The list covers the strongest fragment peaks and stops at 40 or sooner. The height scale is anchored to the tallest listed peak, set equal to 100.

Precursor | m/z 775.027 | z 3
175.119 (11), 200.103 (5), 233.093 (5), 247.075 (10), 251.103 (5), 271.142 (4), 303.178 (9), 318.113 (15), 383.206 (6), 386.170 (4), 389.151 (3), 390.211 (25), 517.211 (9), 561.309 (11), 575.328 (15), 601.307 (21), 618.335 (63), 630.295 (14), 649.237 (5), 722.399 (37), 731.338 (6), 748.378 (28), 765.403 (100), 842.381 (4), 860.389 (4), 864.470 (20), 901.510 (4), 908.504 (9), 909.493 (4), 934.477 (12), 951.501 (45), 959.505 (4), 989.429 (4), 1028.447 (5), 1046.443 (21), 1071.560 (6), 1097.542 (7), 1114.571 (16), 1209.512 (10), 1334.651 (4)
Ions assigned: y1 +R at 175.12; y3 +GA at 303.18; y4 +S at 390.21; y5 +K[Carbamyl] at 561.31; y6 +G at 618.34; y7 +F at 765.40; y7^2 at 383.21; y8 +V at 864.47; y9 +S at 951.50; y10 +Y at 1114.57; y12 +GY at 1334.65; b2 +MD at 247.08; b3 +A at 318.11; b4 +A at 389.15; b5 +Q at 517.21; b6 +L at 630.30; b7 +T at 731.34; b8 +E at 860.39; b9 +E at 989.43; b10 +G at 1046.44; b11 +Y at 1209.51; y6-NH3 at 601.31; y7-NH3 at 748.38; y9-NH3 at 934.48; y10-NH3 at 1097.54; b8-H2O at 842.38; b10-H2O at 1028.45; int. AQ at 200.10; int. YS-H2O at 233.09; int. YS at 251.10; int. AAQ at 271.14; int. DAAQ at 386.17
Leading candidate: MDAAQLTEEGYYSVFGK[Carbamyl]SGAR
Match confidence: probable, 90%
Chemical formula: C100H151N27O35S; Matched intensity: 86%; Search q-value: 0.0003; Residues the ladder does not order: M1-D2, G19-A20

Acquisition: The analysed material came from Enterobacter cloacae. Conditions of this sample: strain: ATCC 23355; material: cell lysate; extract: streptavidin enrichment of click-labelled proteins. Proteins were subjected to digestion with trypsin. Note that the instrument was Q Exactive Plus. Where isotope peaks gave a fragment's charge, it was converted to its singly charged m/z.